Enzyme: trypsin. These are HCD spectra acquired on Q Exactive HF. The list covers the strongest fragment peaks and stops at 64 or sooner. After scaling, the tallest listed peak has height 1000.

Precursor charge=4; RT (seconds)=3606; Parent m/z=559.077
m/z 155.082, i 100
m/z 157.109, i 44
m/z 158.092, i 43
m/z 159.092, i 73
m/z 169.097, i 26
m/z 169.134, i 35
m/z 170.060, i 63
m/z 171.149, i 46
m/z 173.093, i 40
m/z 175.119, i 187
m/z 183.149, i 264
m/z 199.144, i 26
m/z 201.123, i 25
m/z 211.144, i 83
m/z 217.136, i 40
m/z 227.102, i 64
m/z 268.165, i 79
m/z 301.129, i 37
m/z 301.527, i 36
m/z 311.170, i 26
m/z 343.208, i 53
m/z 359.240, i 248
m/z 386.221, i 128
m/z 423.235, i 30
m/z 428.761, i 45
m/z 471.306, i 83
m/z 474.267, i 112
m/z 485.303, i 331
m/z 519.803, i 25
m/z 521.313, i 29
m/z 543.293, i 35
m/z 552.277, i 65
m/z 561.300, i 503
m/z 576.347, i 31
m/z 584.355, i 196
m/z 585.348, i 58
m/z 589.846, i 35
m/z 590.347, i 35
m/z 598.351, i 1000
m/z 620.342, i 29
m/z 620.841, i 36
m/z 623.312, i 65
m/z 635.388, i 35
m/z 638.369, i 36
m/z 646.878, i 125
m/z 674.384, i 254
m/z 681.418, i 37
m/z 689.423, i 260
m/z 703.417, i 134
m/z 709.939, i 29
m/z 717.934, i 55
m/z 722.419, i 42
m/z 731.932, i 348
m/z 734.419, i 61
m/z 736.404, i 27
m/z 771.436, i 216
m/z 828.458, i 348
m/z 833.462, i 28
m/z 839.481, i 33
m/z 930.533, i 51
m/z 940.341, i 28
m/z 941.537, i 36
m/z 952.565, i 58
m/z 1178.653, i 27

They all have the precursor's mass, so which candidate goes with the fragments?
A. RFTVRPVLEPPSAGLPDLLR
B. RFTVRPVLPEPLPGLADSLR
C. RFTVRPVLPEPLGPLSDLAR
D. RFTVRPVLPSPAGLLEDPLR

Answer: C

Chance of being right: 0.99
Peak identities: 598.351: b10++, 561.300: y5, 731.932: b13++, 828.458: y8, 485.303: b8++, 183.149: int(LP-CO), 674.384: y6, 359.240: y3, 771.436: y7, 175.119: y1, 703.417: b12++, 386.221: y7++, 646.878: b11++, 474.267: y4, 155.082: int(GP), 211.144: int(LP), 268.165: int(PLG), 227.102: int(PE), 952.565: b8-NH3, 428.761: b7++, 157.109: y1-H2O, 158.092: y1-NH3, 638.369: b11-NH3++, 941.537: y9, 543.293: y5-H2O, 839.481: b7-NH3, 201.123: int(TV), 519.803: y10++